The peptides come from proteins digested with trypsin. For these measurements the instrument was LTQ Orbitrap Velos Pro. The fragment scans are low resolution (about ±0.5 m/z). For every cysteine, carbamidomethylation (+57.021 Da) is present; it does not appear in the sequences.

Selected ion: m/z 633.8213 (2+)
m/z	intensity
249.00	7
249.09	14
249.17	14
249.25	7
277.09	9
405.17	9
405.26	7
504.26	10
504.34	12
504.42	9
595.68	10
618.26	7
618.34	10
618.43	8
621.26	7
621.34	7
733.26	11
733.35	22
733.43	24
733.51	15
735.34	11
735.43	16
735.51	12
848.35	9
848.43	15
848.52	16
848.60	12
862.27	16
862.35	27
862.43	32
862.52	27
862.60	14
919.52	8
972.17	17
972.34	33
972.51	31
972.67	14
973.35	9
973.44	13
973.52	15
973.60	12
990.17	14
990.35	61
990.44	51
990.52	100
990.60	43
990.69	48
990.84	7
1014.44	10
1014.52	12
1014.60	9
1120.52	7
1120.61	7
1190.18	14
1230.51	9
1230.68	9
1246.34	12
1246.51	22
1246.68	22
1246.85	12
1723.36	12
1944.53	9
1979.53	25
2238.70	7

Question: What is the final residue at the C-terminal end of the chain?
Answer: Residue: lysine (K).

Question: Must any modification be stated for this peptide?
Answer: No reportable modification.

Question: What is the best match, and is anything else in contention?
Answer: YIQEDNPIFK (prob. 99%)

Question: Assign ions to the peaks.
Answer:
504.34 → y4
618.34 → y5
733.43 → y6
862.43 → y7
990.52 → y8
277.09 → b2
405.17 → b3
1120.61 → b9
972.51 → y8-H2O
249.17 → a2
621.34 → a5
735.43 → a6

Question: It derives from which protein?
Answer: Metallo-beta-lactamase superfamily protein (TS59_0332, A0AAE2EJF7, Mycoplasma mycoides), residues 488 to 497.

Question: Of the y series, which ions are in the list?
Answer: y4, y5, y6, y7 and y8.

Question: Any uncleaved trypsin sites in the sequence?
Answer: No missed cleavages.

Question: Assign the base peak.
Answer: m/z 990.52, ion y8, the last 8 residues (QEDNPIFK), charge 1+.